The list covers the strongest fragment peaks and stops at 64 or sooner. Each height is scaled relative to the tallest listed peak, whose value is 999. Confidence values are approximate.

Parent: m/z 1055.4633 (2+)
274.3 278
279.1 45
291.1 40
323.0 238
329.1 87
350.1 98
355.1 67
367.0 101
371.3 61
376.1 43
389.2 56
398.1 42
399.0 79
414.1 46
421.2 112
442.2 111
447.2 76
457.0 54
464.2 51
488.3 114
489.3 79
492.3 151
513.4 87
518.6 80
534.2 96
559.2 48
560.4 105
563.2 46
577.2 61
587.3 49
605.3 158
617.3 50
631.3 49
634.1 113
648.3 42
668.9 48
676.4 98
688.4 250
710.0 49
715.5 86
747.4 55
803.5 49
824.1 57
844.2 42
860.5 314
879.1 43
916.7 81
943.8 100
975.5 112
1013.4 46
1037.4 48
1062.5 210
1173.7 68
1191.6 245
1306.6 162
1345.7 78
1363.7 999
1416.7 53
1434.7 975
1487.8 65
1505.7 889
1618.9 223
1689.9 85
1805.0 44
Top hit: AAYDALAAGDESDGDAEVDVR 0.99
Molecular formula: C86H132N24O38; Share of listed intensity explained: 70%; Bonds covered: 17 of 20; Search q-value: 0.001; Precursor neutral mass: 2108.912 Da
What each peak is: 274.3: y2 | 371.3: y3-H2O | 389.2: y3 | 421.2: b4 | 464.2: a5 | 488.3: y4 | 492.3: b5 | 605.3: b6 | 617.3: y5 | 648.3: a7 | 676.4: b7 | 688.4: y6 | 747.4: b8 | 803.5: y7 | 860.5: y8 | 975.5: y9 | 1062.5: y10 | 1173.7: y11-H2O | 1191.6: y11 | 1306.6: y12 | 1345.7: y13-H2O | 1363.7: y13 | 1416.7: y14-H2O | 1434.7: y14 | 1487.8: y15-H2O | 1505.7: y15 | 1618.9: y16 | 1689.9: y17 | 1805.0: y18

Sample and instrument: Recorded for this sample: run type: fraction series; organism: Candidatus Nanohaloarchaeum antarcticus with Halorubrum lacusprofundi (enrichment co-culture); material: cells (whole cell protein extract); extract: SDS-PAGE gel slice, in-gel trypsin digest; fraction: gel slice above 315 kDa. The protease used was trypsin. MS instrument: Orbitrap Fusion Lumos. Fragment masses are of low resolution, good to about 0.5 m/z.